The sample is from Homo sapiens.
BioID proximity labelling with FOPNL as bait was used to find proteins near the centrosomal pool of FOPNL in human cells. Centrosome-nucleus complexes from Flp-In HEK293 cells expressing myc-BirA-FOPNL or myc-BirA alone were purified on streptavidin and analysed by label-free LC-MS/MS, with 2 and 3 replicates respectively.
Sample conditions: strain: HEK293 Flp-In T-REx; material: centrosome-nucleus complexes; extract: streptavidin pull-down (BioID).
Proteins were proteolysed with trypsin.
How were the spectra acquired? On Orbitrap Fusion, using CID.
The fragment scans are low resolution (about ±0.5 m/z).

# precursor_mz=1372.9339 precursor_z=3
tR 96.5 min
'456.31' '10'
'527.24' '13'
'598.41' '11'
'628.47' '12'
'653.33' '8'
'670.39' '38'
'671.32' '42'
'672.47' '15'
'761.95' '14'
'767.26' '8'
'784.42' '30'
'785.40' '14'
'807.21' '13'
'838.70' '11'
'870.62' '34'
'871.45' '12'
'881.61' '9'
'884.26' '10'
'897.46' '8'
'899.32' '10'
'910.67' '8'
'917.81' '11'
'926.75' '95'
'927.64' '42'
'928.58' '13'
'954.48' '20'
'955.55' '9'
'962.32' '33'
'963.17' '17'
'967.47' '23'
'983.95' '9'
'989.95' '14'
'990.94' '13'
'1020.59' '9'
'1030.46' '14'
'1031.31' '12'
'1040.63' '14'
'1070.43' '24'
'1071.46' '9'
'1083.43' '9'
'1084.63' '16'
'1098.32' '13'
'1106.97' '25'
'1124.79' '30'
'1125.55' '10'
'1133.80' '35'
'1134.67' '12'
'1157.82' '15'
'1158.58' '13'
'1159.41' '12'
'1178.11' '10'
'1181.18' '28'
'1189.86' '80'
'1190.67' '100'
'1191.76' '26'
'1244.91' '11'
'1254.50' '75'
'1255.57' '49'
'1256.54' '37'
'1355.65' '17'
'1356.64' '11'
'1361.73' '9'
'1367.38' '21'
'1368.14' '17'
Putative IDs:
* KEPDAEPAEGEEEEAQPAATDAPNGDLTPEMILSM[+15.9949]M[+15.9949]DR: 0.90
PTMs: oxidation on M35 and oxidation on M36; Monoisotopic mass: 4115.7770 Da; Error: +0.7 ppm; Intensity explained: 48%; Bonds covered: 13 of 37; Source protein: Transcriptional repressor CTCF (CTCF, P49711); Observed mass: 4115.780 Da; Order not fixed by the main ion series: K1-E6, P7-E9, G10-Q16, P17-A18, P23-L27, P29-M31, S34-R38
Peak identities:
'456.31' '10' "n/a"
'527.24' '13' "n/a"
'598.41' '11' "n/a"
'628.47' '12' "n/a"
'653.33' '8' "b6-NH3 or y5-H2O"
'670.39' '38' "b6"
'671.32' '42' "y5"
'672.47' '15' "y5 isotope"
'761.95' '14' "n/a"
'767.26' '8' "n/a"
'784.42' '30' "y6"
'785.40' '14' "y6 isotope"
'807.21' '13' "n/a"
'838.70' '11' "n/a"
'870.62' '34' "b16^2"
'871.45' '12' "n/a"
'881.61' '9' "n/a"
'884.26' '10' "n/a"
'897.46' '8' "y7"
'899.32' '10' "n/a"
'910.67' '8' "n/a"
'917.81' '11' "n/a"
'926.75' '95' "y16^2"
'927.64' '42' "n/a"
'928.58' '13' "n/a"
'954.48' '20' "b18^2"
'955.55' '9' "n/a"
'962.32' '33' "y17^2"
'963.17' '17' "n/a"
'967.47' '23' "b9"
'983.95' '9' "n/a"
'989.95' '14' "b19^2"
'990.94' '13' "n/a"
'1020.59' '9' "n/a"
'1030.46' '14' "n/a"
'1031.31' '12' "n/a"
'1040.63' '14' "b20^2"
'1070.43' '24' "n/a"
'1071.46' '9' "n/a"
'1083.43' '9' "n/a"
'1084.63' '16' "n/a"
'1098.32' '13' "b21^2"
'1106.97' '25' "n/a"
'1124.79' '30' "n/a"
'1125.55' '10' "n/a"
'1133.80' '35' "b22^2"
'1134.67' '12' "n/a"
'1157.82' '15' "n/a"
'1158.58' '13' "n/a"
'1159.41' '12' "n/a"
'1178.11' '10' "n/a"
'1181.18' '28' "n/a"
'1189.86' '80' "y22^2"
'1190.67' '100' "n/a"
'1191.76' '26' "n/a"
'1244.91' '11' "n/a"
'1254.50' '75' "y10"
'1255.57' '49' "y10 isotope"
'1256.54' '37' "n/a"
'1355.65' '17' "y11"
'1356.64' '11' "y11 isotope"
'1361.73' '9' "n/a"
'1367.38' '21' "n/a"
'1368.14' '17' "n/a"